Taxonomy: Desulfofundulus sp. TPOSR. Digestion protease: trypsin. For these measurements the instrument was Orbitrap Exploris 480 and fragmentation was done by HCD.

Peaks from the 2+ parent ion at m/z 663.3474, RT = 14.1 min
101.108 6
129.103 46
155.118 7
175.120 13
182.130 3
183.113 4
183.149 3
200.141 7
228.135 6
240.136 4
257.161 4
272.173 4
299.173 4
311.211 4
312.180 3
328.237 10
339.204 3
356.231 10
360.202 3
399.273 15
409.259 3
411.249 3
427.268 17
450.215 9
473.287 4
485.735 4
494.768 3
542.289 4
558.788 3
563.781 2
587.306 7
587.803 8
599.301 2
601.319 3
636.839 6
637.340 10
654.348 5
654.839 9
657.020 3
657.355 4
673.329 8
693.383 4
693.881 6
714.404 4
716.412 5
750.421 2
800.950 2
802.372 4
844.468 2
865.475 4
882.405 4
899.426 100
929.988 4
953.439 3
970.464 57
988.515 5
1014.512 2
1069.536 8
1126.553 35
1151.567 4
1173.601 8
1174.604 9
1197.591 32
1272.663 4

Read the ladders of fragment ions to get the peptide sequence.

Precursor neutral mass is 1324.680 Da (m/z 663.3474, charge state 2+).

y ions, from the C-terminus, starting at water plus a proton (19.018):
y1 175.120: +156.102 = R
y2 312.180: +137.060 = H
y3 411.249: +99.069 = V
y4 542.289: +131.040 = M
y5 673.329: +131.040 = M
y6 802.372: +129.043 = E
y7 899.426: +97.054 = P
y8 970.464: +71.038 = A
y9 1069.536: +99.072 = V
y10 1126.553: +57.017 = G
y11 1197.591: +71.038 = A
Intact peptide (MH+) less the final y ion: 128.10 = K

Beginning at a proton (1.007), read the b ions from the N-terminus:
b2 200.141: +199.134 = a gap that may be A + K (this step gives no order)
b3 257.161: +57.020 = G
b4 356.231: +99.070 = V
b5 427.268: +71.037 = A
b(n) 1014.512: +587.244 = residues not identified by this step
b(n) 1151.567: +137.055 = H
Going from the last b ion to the whole peptide (MH+ minus water): 156.11 = R

For the matched peptide, KAGVAPEMMVHR, the calculated mass is 1324.674 Da.

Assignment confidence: 0.99
Peak assignments: 101.11 -> a1 | 175.12 -> y1 | 182.13 -> b2-H2O | 183.11 -> b2-NH3 | 200.14 -> b2 | 228.14 -> internal-AGV | 240.14 -> b3-NH3 | 257.16 -> b3 | 299.17 -> internal-AGVA | 312.18 -> y2 | 328.24 -> a4 | 339.20 -> b4-NH3 | 356.23 -> b4 | 399.27 -> a5 | 409.26 -> b5-H2O | 411.25 -> y3 | 427.27 -> b5 | 450.22 -> y7++ | 485.74 -> y8++ | 542.29 -> y4 | 563.78 -> y10++ | 599.30 -> y11++ | 654.35 -> p-H2O++ | 654.84 -> p-NH3++ | 673.33 -> y5 | 802.37 -> y6 | 882.41 -> y7-NH3 | 899.43 -> y7 | 953.44 -> y8-NH3 | 970.46 -> y8 | 1014.51 -> b10 | 1069.54 -> y9 | 1126.55 -> y10 | 1151.57 -> b11 | 1197.59 -> y11